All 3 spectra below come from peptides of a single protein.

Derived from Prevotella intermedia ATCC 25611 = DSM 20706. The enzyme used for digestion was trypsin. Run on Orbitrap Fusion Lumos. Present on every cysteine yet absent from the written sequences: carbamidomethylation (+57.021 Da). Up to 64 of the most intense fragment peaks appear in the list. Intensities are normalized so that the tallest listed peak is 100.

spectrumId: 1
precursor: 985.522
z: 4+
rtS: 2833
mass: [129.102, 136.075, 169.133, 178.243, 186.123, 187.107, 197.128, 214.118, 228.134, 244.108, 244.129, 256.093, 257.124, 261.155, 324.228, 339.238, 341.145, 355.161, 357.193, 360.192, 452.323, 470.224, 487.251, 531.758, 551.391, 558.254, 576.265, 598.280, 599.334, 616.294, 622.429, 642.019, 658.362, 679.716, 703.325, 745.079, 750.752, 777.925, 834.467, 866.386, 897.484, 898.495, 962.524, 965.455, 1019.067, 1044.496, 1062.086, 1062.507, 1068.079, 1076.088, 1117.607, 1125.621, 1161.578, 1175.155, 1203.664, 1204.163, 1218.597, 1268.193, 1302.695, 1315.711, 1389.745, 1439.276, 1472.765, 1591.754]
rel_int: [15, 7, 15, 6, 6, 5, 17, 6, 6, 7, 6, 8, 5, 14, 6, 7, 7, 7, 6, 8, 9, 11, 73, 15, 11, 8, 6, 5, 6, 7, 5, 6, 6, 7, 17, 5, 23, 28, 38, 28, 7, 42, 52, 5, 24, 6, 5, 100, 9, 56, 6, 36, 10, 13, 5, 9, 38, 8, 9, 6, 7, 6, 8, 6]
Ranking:
1. KPLLVACDVYRPAAIQQLNVVGESVGVPVYSEPENK (0.99)
What each peak is:
* 261.155 = y2
* 487.251 = y4
* 244.129 = y4²⁺
* 616.294 = y5
* 703.325 = y6
* 866.386 = y7
* 965.455 = y8
* 1062.507 = y9
* 531.758 = y9²⁺
* 1161.578 = y10
* 1218.597 = y11
* 339.238 = b3
* 452.323 = b4
* 551.391 = b5
* 622.429 = b6
* 897.484 = b8
* 1315.711 = b11
* 658.362 = b11²⁺
* 777.925 = b14²⁺
* 834.467 = b15²⁺
* 898.495 = b16²⁺
* 599.334 = b16³⁺
* 962.524 = b17²⁺
* 642.019 = b17³⁺
* 1019.067 = b18²⁺
* 679.716 = b18³⁺
* 1076.088 = b19²⁺
* 1125.621 = b20²⁺
* 750.752 = b20³⁺
* 1175.155 = b21²⁺
* 1203.664 = b22²⁺
* 1268.193 = b23²⁺
* 1389.745 = b26²⁺
* 1439.276 = b27²⁺
* 129.102 = y1-H2O
* 470.224 = y4-NH3
* 598.280 = y5-H2O
* 1044.496 = y9-H2O
* 1302.695 = b24-H2O²⁺
* 169.133 = internal VP-CO
* 186.123 = internal NV-CO
* 187.107 = internal SV
* 197.128 = internal VP
* 214.118 = internal NV
* 228.134 = internal LN
* 257.124 = internal QQ
* 324.228 = internal PLL
* 341.145 = internal PEN
* 360.192 = internal PVY
* 576.265 = internal PVYSE
* 136.075 = immonium Y
* 1204.163 = b22²⁺+i

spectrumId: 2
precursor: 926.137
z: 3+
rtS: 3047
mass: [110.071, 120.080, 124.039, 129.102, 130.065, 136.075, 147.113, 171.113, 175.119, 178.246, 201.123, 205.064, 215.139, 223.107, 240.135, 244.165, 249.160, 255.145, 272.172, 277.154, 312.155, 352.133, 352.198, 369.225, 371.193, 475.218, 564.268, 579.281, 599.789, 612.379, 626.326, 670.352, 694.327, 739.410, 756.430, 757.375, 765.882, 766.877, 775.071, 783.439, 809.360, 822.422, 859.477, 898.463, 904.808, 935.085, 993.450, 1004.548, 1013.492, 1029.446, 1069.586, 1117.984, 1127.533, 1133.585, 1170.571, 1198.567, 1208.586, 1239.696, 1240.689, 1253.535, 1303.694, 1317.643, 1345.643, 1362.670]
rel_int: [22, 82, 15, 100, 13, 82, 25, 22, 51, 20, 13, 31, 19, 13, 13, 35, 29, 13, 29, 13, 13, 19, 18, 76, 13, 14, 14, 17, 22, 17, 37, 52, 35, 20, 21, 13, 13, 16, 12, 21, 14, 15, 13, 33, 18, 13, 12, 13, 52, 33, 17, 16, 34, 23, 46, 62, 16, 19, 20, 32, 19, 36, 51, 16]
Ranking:
1. AIRDVDIDDNAFKGIEAIIQSM(+15.99)TPK (0.90)
What each peak is:
* 147.113 = y1
* 244.165 = y2
* 579.281 = y5
* 1004.548 = y9
* 1133.585 = y10
* 1303.694 = y12
* 670.352 = b6
* 783.439 = b7
* 898.463 = b8
* 1013.492 = b9
* 1127.533 = b10
* 564.268 = b10²⁺
* 1198.567 = b11
* 599.789 = b11²⁺
* 1345.643 = b12
* 765.882 = b14²⁺
* 822.422 = b15²⁺
* 129.102 = y1-H2O
* 475.218 = y4-NH3
* 756.430 = y7-CH4SO
* 1069.586 = y10-CH4SO
* 1239.696 = y12-CH4SO
* 757.375 = b14-NH3²⁺
* 1170.571 = a11
* 1317.643 = a12
* 904.808 = p-CH4SO³⁺
* 371.193 = internal GIEA
* 120.080 = immonium F
* 1240.689 = y12-CH4SO+i

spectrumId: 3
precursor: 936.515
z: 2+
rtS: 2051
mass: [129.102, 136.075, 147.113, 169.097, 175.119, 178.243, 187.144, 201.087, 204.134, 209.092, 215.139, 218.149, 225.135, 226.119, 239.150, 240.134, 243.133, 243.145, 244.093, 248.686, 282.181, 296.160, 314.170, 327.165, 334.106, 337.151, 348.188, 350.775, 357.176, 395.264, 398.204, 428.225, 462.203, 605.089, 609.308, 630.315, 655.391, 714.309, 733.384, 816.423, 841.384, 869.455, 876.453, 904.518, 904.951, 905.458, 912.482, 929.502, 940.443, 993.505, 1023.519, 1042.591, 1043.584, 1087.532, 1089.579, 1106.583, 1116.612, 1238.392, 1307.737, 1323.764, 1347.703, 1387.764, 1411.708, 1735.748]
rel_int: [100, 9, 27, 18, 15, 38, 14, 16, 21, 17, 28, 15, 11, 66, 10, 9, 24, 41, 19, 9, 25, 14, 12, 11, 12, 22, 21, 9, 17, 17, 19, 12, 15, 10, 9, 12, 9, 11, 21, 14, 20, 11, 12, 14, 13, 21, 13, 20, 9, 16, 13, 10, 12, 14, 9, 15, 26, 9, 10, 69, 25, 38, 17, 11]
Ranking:
1. LENKPAIILM(+15.99)SGLQGSGK (0.99)
What each peak is:
* 147.113 = y1
* 204.134 = y2
* 348.188 = y4
* 733.384 = y8
* 993.505 = y10
* 1106.583 = y11
* 1387.764 = y14
* 243.133 = b2
* 357.176 = b3
* 129.102 = y1-H2O
* 816.423 = y9-CH4SO
* 929.502 = y10-CH4SO
* 1042.591 = y11-CH4SO
* 1323.764 = y14-CH4SO
* 215.139 = a2
* 904.518 = p-CH4SO²⁺

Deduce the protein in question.
Signal recognition particle protein (ffh, A0A2M8TPJ8).

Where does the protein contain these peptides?
LENKPAIILMSGLQGSGK (95-112), KPLLVACDVYRPAAIQQLNVVGESVGVPVYSEPENK (130-165), AIRDVDIDDNAFKGIEAIIQSMTPK (358-382).

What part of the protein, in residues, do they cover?
Of the 450 residues in the protein, the peptides cover 79, or 18%.